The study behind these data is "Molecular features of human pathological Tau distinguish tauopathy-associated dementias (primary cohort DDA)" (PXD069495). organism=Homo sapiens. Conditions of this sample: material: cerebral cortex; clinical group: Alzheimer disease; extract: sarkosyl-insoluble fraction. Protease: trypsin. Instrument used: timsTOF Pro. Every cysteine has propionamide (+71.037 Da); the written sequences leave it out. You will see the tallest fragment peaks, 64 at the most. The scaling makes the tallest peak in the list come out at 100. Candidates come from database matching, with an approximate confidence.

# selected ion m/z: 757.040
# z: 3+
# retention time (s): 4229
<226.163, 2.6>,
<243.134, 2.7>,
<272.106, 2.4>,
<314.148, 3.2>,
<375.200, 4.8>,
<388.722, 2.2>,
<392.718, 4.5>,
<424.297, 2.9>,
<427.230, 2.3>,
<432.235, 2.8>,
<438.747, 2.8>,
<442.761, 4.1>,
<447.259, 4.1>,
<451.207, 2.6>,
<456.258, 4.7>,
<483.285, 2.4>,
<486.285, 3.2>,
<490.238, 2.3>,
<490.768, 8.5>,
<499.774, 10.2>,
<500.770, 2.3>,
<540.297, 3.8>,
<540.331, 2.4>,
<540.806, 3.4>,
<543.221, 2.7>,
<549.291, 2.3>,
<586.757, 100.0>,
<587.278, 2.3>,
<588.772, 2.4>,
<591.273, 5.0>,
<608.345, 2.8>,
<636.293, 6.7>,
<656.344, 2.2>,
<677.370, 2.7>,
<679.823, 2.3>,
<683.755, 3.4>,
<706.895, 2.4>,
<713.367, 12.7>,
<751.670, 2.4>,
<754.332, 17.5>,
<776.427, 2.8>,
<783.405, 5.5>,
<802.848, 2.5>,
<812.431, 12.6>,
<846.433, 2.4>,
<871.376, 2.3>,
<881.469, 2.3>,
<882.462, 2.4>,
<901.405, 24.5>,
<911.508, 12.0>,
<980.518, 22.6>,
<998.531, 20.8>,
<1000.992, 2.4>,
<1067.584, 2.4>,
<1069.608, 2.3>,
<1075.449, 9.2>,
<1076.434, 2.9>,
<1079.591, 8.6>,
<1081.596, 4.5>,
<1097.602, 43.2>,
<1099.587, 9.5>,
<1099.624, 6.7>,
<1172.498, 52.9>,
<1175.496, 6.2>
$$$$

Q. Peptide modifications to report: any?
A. Nope.

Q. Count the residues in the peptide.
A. Peptide length = 19 residues.

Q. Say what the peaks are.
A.
- 272.106: PC internal
- 375.200: y3
- 424.297: b4
- 451.207: y7(2+)
- 456.258: b8(2+)
- 490.768: b9-H2O(2+)
- 499.774: b9(2+)
- 540.297: b10-H2O(2+)
- 586.757: y9(2+)
- 591.273: y5
- 636.293: y10(2+)
- 713.367: b6
- 754.332: y6
- 812.431: b7
- 901.405: y7
- 911.508: b8
- 980.518: b9-H2O
- 998.531: b9
- 1069.608: a10
- 1075.449: y8
- 1079.591: b10-H2O
- 1097.602: b10
- 1172.498: y9

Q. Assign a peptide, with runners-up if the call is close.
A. KPVVDCVVSVPCFYTDAER
Confidence in the match: secure

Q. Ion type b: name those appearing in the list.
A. b4, b6, b7, b8, b9 and b10.

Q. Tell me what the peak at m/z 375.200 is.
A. m/z 375.200 is y3: the last 3 residues (AER), charge 1+.

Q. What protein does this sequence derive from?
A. Heat shock 70 kDa protein 4 (HSPA4, P34932), residues 135 to 153.